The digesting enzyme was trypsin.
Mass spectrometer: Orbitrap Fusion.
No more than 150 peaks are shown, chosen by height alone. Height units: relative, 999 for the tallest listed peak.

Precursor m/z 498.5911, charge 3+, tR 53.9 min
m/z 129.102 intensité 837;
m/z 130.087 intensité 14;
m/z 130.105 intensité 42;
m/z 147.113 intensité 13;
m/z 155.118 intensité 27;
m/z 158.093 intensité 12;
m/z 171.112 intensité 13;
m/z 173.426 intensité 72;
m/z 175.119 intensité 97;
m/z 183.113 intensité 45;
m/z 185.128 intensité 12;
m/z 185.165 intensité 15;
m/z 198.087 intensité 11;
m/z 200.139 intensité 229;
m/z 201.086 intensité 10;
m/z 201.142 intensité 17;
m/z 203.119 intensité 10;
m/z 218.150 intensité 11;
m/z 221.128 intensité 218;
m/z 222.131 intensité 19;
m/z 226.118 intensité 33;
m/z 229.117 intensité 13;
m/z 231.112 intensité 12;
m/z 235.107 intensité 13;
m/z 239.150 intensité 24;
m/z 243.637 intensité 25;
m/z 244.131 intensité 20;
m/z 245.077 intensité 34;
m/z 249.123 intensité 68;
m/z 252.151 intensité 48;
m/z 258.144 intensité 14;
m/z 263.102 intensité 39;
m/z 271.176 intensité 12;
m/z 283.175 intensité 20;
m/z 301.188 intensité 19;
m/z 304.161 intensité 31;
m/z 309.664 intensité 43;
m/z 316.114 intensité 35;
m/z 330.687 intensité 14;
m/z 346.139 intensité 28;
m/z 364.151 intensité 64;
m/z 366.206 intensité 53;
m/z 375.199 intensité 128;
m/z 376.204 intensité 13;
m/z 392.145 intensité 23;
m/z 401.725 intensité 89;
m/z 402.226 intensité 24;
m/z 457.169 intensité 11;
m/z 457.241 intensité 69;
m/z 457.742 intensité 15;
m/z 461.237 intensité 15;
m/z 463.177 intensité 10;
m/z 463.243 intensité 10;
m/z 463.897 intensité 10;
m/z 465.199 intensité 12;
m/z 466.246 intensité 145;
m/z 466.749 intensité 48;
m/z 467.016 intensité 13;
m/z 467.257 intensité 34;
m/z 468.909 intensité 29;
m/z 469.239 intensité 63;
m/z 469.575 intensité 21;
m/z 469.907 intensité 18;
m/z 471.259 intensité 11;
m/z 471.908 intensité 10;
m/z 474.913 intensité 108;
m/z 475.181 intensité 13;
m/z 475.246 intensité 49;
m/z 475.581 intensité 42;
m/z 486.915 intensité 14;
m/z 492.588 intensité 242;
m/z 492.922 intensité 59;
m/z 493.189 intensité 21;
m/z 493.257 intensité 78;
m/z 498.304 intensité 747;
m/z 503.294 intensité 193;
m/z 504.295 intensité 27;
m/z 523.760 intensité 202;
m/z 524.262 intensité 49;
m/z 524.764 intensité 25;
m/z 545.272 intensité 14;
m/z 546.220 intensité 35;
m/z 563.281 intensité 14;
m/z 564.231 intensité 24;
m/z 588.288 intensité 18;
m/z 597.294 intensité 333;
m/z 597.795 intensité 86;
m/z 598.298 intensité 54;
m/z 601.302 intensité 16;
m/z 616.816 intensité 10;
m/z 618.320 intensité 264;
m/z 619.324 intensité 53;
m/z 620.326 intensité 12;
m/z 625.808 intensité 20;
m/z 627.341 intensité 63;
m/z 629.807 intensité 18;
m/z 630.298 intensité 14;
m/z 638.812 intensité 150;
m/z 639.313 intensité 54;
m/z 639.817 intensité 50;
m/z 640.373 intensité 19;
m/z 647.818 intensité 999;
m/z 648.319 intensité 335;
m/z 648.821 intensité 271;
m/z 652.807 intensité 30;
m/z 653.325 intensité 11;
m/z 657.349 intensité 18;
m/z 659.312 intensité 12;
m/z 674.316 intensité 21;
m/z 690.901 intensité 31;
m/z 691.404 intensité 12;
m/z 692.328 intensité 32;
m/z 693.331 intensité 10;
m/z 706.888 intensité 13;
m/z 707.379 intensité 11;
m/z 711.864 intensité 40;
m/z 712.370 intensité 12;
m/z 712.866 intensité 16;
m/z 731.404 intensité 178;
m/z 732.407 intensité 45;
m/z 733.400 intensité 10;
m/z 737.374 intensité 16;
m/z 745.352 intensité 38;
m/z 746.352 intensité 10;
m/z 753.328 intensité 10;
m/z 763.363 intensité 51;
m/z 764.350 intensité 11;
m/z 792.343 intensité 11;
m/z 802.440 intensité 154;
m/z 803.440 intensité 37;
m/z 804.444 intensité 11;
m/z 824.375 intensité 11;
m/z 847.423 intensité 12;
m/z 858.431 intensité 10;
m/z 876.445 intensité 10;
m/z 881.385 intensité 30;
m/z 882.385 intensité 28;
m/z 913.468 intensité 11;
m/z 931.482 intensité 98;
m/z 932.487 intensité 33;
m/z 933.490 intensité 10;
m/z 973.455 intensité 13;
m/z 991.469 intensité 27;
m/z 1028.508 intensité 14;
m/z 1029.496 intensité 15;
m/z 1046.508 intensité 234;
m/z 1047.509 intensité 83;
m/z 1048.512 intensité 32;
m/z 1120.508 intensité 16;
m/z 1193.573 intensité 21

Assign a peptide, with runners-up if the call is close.
AKTFDEALDKAER
Match confidence: near certain
Alternative assignments: n/a

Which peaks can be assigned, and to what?
158.093 -> y(1)-NH3+ | 175.119 -> y(1)+ | 183.113 -> b(2)-NH3+ | 185.128 -> int AL | 200.139 -> b(2)+ | 201.086 -> int EA | 201.142 -> b(2)+ isotope | 221.128 -> int TF-CO | 222.131 -> int TF-CO isotope | 229.117 -> int LD | 231.112 -> int TF-H2O | 235.107 -> int FD-CO | 243.637 -> y(4)-NH3++ | 244.131 -> int DK | 245.077 -> int DE | 249.123 -> int TF | 252.151 -> y(4)++ | 263.102 -> int FD | 283.175 -> b(3)-H2O+ | 301.188 -> b(3)+ | 304.161 -> y(2)+ | 309.664 -> y(5)++ | 316.114 -> int DEA | 346.139 -> int TFD-H2O | 364.151 -> int TFD | 366.206 -> y(6)++ | 375.199 -> y(3)+ | 376.204 -> y(3)+ isotope | 392.145 -> int FDE | 401.725 -> y(7)++ | 402.226 -> y(7)++ isotope | 457.241 -> y(8)-H2O++ | 457.742 -> y(8)-H2O++ isotope | 466.246 -> y(8)++ | 466.749 -> y(8)++ isotope | 474.913 -> y(12)+++ | 475.246 -> y(12)+++ isotope | 475.581 -> y(12)+++ 2nd isotope | 492.588 -> precursor-H2O+++ | 492.922 -> precursor-H2O+++ isotope | 493.189 -> int TFDE | 493.257 -> precursor-H2O+++ 2nd isotope | 503.294 -> y(4)+ | 504.295 -> y(4)+ isotope | 523.760 -> y(9)++ | 524.262 -> y(9)++ isotope | 524.764 -> y(9)++ 2nd isotope | 545.272 -> b(5)-H2O+ | 563.281 -> b(5)+ | 588.288 -> y(10)-H2O++ | 597.294 -> y(10)++ | 597.795 -> y(10)++ isotope | 598.298 -> y(10)++ 2nd isotope | 618.320 -> y(5)+ | 619.324 -> y(5)+ isotope | 620.326 -> y(5)+ 2nd isotope | 638.812 -> y(11)-H2O++ | 639.313 -> y(11)-H2O++ isotope | 639.817 -> y(11)-H2O++ 2nd isotope | 647.818 -> y(11)++ | 648.319 -> y(11)++ isotope | 648.821 -> y(11)++ 2nd isotope | 674.316 -> b(6)-H2O+ | 692.328 -> b(6)+ | 693.331 -> b(6)+ isotope | 711.864 -> y(12)++ | 712.370 -> y(12)++ isotope | 712.866 -> y(12)++ 2nd isotope | 731.404 -> y(6)+ | 732.407 -> y(6)+ isotope | 745.352 -> b(7)-H2O+ | 746.352 -> b(7)-H2O+ isotope | 763.363 -> b(7)+ | 802.440 -> y(7)+ | 803.440 -> y(7)+ isotope | 804.444 -> y(7)+ 2nd isotope | 858.431 -> b(8)-H2O+ | 876.445 -> b(8)+ | 913.468 -> y(8)-H2O+ | 931.482 -> y(8)+ | 932.487 -> y(8)+ isotope | 933.490 -> y(8)+ 2nd isotope | 973.455 -> b(9)-H2O+ | 991.469 -> b(9)+ | 1028.508 -> y(9)-H2O+ | 1046.508 -> y(9)+ | 1047.509 -> y(9)+ isotope | 1048.512 -> y(9)+ 2nd isotope | 1193.573 -> y(10)+